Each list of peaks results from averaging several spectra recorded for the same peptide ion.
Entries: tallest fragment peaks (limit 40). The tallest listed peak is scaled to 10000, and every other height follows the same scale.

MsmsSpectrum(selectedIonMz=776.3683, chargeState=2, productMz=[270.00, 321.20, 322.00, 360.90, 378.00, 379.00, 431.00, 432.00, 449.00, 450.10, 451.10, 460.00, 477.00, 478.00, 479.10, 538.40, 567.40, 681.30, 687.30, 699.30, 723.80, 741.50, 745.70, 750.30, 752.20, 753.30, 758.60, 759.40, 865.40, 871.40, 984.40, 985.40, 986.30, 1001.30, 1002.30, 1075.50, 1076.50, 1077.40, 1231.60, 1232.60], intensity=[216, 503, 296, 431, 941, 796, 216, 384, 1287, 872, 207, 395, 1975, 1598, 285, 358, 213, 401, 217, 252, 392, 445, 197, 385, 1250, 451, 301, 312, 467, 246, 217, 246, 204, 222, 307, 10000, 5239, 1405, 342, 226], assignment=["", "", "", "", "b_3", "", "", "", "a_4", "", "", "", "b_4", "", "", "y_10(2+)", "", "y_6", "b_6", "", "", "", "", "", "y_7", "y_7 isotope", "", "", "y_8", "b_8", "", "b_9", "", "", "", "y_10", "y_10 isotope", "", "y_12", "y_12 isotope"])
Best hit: C[Carbamidomethyl]C[Carbamidomethyl]GVPLIANGFTDK (firm, 99%)
Mods: carbamidomethylation on C1 and carbamidomethylation on C2; Elemental formula: C66H106N18O21S2; Calculated mass: 1550.7221 Da; Cleavages seen: 7 of 13; Protein: Anaerobic glycerol-3-phosphate dehydrogenase subunit C (glpC, P0A996); Residues: 201-214; Taxon: Escherichia coli

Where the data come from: Sampled organism(s): Escherichia coli. Ions fragmented via CID. Fragment masses are of low resolution, good to about 0.5 m/z.